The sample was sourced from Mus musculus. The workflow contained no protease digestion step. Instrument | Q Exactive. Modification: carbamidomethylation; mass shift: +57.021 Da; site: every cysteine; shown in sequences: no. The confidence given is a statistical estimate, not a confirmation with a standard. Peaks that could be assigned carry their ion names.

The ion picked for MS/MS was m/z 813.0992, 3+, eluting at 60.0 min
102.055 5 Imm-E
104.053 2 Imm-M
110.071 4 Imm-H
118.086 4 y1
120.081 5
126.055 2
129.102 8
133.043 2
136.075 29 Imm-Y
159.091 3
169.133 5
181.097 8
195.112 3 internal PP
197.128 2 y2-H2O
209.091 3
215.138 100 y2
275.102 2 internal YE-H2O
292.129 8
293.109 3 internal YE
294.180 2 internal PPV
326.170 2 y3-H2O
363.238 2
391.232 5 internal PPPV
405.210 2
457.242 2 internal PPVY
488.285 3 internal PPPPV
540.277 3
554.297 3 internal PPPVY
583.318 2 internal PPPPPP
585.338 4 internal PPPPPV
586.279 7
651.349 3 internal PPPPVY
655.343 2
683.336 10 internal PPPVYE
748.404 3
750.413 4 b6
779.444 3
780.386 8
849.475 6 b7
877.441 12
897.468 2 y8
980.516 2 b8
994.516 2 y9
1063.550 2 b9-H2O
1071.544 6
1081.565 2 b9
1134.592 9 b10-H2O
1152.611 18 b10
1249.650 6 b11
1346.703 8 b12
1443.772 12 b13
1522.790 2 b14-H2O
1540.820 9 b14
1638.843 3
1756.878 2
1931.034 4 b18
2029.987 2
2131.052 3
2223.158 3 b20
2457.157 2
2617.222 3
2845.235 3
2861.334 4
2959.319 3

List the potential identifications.
KEELHLVMTAPPPPPPPVYEPV
Probability: 99%
Alternatives: none